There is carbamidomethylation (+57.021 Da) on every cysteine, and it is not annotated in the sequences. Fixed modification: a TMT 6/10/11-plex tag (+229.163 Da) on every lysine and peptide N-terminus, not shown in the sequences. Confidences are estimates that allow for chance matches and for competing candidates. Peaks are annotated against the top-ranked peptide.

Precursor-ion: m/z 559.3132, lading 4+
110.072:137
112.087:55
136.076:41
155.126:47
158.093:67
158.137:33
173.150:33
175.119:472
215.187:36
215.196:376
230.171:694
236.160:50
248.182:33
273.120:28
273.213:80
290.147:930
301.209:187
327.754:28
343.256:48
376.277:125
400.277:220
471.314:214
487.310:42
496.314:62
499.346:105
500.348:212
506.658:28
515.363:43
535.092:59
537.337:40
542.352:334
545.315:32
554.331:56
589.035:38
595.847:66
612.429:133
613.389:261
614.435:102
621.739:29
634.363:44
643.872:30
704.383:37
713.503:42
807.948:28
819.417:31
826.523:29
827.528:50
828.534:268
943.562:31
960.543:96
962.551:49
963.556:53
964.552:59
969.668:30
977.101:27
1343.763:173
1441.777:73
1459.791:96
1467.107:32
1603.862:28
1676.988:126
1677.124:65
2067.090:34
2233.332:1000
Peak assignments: 634.363 [y3 +KEE] | 496.314 [y4 2+ +K] | 704.383 [y8 2+] | 343.256 [b1 +L] | 471.314 [b2 +Q] | 542.352 [b3 +A] | 613.389 [b4 +A] | 487.310 [y4-H2O 2+] | 545.315 [y5-NH3 2+] | 1343.763 [y8-CH4SO] | 963.556 [b8-H2O] | 230.171 [intact tag] | 964.552 [b8-H2O M+1]
Call: LQAAVDGPM(+15.99)DKKEE (high)
Calculated monoisotopic mass: 2233.2233 Da
Error: +0.2 ppm
Backbone bonds with an ion: 7 of 13
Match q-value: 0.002
Source protein: B-cell receptor-associated protein 31 (BCAP31, P51572)
Species: Homo sapiens

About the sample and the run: The sample under study is from Homo sapiens. Sample conditions: strain: iPSC line with NKX2-1 GFP and SFTPC tdTomato reporters; material: iPSC-derived alveolar epithelial type 2 cells; genotype: doxycycline-inducible KRAS G12D in AAVS1; extract: whole proteome; tmt mix: doxycycline vs vehicle. Protease for the digest: trypsin. Note that the instrument was Q Exactive HF-X. The software merged each recognised isotope cluster into one peak at charge 1.